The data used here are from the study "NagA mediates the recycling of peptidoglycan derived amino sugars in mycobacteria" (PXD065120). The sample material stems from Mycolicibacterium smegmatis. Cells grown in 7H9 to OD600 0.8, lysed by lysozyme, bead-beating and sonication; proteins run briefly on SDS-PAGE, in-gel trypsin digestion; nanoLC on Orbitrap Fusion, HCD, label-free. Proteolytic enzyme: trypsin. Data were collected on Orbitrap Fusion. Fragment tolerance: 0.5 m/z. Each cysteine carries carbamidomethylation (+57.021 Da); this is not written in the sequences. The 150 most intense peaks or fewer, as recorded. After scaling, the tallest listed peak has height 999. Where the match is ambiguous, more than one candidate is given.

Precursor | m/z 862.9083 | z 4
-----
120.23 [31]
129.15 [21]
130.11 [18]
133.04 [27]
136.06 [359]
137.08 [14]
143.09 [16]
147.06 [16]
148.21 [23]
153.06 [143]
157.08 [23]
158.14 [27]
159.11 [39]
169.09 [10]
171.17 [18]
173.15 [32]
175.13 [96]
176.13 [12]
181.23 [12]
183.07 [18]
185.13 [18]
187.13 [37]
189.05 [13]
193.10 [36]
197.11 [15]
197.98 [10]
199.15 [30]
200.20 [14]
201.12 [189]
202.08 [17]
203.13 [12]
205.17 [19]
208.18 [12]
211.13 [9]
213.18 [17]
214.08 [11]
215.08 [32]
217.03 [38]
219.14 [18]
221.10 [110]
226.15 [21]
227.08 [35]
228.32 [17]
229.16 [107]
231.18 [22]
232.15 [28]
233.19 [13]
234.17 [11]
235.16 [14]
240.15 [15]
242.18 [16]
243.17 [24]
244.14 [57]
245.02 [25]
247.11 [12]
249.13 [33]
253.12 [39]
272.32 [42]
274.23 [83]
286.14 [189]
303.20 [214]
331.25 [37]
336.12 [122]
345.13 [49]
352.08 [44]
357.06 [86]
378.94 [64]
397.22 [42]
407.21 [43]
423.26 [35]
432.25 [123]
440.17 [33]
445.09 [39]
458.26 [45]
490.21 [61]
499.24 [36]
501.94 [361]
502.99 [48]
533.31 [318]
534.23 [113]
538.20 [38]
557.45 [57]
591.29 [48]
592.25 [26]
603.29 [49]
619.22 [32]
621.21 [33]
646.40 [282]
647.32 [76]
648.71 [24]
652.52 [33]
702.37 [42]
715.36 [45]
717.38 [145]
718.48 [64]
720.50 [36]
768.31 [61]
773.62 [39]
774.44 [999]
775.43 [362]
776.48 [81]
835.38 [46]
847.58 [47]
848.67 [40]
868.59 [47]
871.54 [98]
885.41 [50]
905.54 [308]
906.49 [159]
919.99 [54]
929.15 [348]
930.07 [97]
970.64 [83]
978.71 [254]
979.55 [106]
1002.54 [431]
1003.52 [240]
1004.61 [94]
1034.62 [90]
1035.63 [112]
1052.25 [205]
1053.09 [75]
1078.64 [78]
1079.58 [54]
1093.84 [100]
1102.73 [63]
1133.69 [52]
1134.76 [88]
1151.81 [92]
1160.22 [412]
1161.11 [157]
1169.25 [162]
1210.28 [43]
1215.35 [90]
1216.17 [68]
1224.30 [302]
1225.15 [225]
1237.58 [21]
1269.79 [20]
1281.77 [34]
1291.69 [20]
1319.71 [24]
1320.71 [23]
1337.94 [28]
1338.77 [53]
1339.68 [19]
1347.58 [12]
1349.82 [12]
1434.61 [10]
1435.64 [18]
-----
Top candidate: YGDATLVDHLAYDGLHDVFTDQPMGALTEQR, probability 0.99
Modifications: none | Elemental formula: C151H226N40O51S | Explained intensity: 60% | Bonds covered: 21 of 30 | Protein's organism: Mycolicibacterium smegmatis | Residues whose order the peaks leave open: Y1-G2, T5-V7, H9-Y12, D13-H16
Assignments: 120.23 (imm(F)) | 136.06 (imm(Y)) | 158.14 (y1-NH3) | 175.13 (y1) | 193.10 (a2) | 221.10 (b2) | 286.14 (y2-NH3) | 303.20 (y2) | 336.12 (b3) | 407.21 (b4) | 432.25 (y3) | 490.21 (b5-H2O) | 501.94 (y9++) | 533.31 (y4) | 534.23 (y4 iso1) | 603.29 (b6-H2O) | 646.40 (y5) | 647.32 (y5 iso1) | 702.37 (b7-H2O) | 717.38 (y6) | 718.48 (y6 iso1) | 720.50 (b7) | 774.44 (y7) | 775.43 (y7 iso1) | 835.38 (b8) | 871.54 (b16++) | 905.54 (y8) | 906.49 (y8 iso1) | 929.15 (b17++) | 970.64 (y17-H2O++) | 978.71 (b18++) | 1002.54 (y9) | 1003.52 (y9 iso1) | 1052.25 (b19++) | 1102.73 (b20++) | 1160.22 (b21++) | 1215.35 (b22-H2O++) | 1224.30 (b22++) | 1319.71 (b12) | 1320.71 (b12 iso1)